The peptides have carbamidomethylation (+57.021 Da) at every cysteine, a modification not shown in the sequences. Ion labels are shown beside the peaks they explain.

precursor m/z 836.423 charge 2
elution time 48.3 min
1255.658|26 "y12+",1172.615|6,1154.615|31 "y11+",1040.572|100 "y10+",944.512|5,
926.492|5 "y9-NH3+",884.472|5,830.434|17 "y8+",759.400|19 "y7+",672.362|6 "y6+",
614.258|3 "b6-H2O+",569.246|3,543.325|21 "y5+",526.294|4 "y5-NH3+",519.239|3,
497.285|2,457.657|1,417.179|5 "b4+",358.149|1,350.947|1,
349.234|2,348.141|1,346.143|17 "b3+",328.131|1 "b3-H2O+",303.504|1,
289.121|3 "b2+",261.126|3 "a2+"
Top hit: (fo)-M(ox)IGATNPLASEPGTIR
Confidence: strong
Close rivals: none in contention
Mods: formylation on the N-terminus and oxidation on M1 | Intensity explained: 89% | Bond coverage: 9 of 15 | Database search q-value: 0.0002 | Neutral mass: 1670.831 Da | Stretches of unproven order: M1-I2, P7-L8, P12-R16

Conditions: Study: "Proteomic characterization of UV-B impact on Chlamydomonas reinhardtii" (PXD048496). This sample is of Chlamydomonas reinhardtii origin. Recorded for this sample: material: cells, membrane-enriched pellet; treatment: UV-B; time: 16 h; medium: High Salt Medium. The sample was digested using trypsin. Acquisition instrument: Q Exactive HF.